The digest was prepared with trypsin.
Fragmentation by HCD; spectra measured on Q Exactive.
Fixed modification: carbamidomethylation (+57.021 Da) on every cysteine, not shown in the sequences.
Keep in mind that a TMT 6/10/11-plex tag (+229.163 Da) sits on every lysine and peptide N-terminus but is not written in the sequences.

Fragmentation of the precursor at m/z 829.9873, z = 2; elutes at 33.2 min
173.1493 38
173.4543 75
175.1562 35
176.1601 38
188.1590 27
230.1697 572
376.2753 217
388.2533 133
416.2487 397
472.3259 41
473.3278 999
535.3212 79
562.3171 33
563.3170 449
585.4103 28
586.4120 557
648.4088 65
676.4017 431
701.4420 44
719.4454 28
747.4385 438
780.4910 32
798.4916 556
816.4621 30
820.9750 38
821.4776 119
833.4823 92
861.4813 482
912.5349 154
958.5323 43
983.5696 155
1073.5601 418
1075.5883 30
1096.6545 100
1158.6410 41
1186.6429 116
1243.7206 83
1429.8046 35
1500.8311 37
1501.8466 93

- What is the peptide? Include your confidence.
  WFLANPDLPK
Assignment confidence: 99%

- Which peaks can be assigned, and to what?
  y2 at 473.3278; cleaved tag at 230.1697; y3 at 586.4120; y5 at 798.4916; b5 at 861.4813; b2 at 563.3170; b4 at 747.4385; b3 at 676.4017; b7 at 1073.5601; b1 at 416.2487; y1 at 376.2753; y7 at 983.5696; y6 at 912.5349; a1 at 388.2533; p-NH3++ at 821.4776; b8 at 1186.6429; y8 at 1096.6545; a5 at 833.4823; y9 at 1243.7206; a2 at 535.3212; a3 at 648.4088; y4 at 701.4420; b6 at 958.5323; p-H2O++ at 820.9750; a4 at 719.4454

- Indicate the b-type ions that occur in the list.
  b1, b2, b3, b4, b5, b6, b7 and b8.